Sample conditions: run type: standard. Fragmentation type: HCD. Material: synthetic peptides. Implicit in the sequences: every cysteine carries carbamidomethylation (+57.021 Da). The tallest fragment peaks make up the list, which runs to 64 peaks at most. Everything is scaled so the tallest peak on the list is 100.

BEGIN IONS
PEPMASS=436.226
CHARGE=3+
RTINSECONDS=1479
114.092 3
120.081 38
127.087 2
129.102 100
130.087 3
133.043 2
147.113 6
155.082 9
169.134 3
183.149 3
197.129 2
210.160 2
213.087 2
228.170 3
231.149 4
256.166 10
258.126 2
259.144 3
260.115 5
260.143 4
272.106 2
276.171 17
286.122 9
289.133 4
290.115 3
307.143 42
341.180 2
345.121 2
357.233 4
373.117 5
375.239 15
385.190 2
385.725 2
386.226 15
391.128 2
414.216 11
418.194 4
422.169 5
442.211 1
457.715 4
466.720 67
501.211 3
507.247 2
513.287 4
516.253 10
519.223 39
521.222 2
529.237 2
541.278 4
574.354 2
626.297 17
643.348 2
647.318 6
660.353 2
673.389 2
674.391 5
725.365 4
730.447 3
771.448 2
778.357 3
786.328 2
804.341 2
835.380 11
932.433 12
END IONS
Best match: FKVPGMKPDCK
Chance of being right: 99%
Share of listed intensity explained: 85%; Residues the ladder does not order: F1-K2
Explained peaks:
- y1-18, 129.102
- y8^2, 466.720
- y2, 307.143
- y4, 519.223
- immonium F, 120.081
- internal PGMKPD, 626.297
- b2, 276.171
- b3, 375.239
- y8, 932.433
- internal PGMK, 414.216
- y7, 835.380
- y9^2, 516.253
- internal PGM, 286.122
- internal PG, 155.082
- y1, 147.113
- y5, 647.318
- internal PDC, 373.117
- y3, 422.169
- y4^2, 260.115
- y2-18, 289.133
- y8-18^2, 457.715
- y7^2, 418.194
- internal MK, 260.143
- y2-17, 290.115
- y4-18, 501.211
- y1-17, 130.087
- y6, 778.357
- internal VP-28, 169.134
- b2-17, 259.144
- internal KV, 228.170
- b7-18^2, 385.725
- internal PD, 213.087
- internal VP, 197.129
- internal KPD, 341.180
- internal PG-28, 127.087
- b6, 660.353
- internal VPGM, 385.190
- y9-18^2, 507.247
- immonium C(cam), 133.043